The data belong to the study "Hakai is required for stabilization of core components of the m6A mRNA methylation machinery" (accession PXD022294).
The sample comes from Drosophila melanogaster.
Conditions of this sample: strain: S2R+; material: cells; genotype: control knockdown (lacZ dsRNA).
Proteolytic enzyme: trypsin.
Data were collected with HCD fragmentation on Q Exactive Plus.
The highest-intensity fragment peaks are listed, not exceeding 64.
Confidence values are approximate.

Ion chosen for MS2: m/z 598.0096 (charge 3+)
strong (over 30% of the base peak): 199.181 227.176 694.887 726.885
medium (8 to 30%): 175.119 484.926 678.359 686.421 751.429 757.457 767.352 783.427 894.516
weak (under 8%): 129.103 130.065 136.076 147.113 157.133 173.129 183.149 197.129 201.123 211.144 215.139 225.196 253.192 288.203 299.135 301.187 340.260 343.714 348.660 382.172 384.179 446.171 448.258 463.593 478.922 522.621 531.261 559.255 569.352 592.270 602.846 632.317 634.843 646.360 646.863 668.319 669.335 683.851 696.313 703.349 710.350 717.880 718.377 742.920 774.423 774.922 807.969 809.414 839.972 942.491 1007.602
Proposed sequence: ILLPSNM[Oxidation]LHAPTTVLR 0.99
Mods: oxidation on M7
Calculated mass: 1791.0077 Da
Precursor mass error: -0.4 ppm
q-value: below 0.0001
From protein: phosphoinositide 5-phosphatase (Synj, Q5U0V7)
Residues: 508-523
Species: Drosophila melanogaster
Measured neutral mass: 1791.007 Da
Residues whose order the peaks leave open: N6-M7, P11-V14
Fragment annotation:
726.885,y13(2+)
227.176,b2
199.181,a2
694.887,y13-CH4SO(2+)
783.427,y14(2+)
686.421,y6
484.926,y13(3+)
757.457,y7
894.516,y8
678.359,y12(2+)
751.429,y14-CH4SO(2+)
175.119,y1
634.843,y11(2+)
1007.602,y9
340.260,b3
446.171,int PSNM[Oxidation]
718.377,y13-NH3(2+)
696.313,int PSNM[Oxidation]LH
173.129,int TV-CO
343.714,y6(2+)
522.621,y14(3+)
774.922,y14-NH3(2+)
559.255,int PSNM[Oxidation]L
717.880,y13-H2O(2+)
646.863,y12-CH4SO(2+) isotope
646.360,y12-CH4SO(2+)
602.846,y11-CH4SO(2+)
201.123,int TV
774.423,y14-H2O(2+)
839.972,y15(2+)
183.149,int LP-CO
299.135,int PSN
211.144,int LP
807.969,y15-CH4SO(2+)
288.203,y2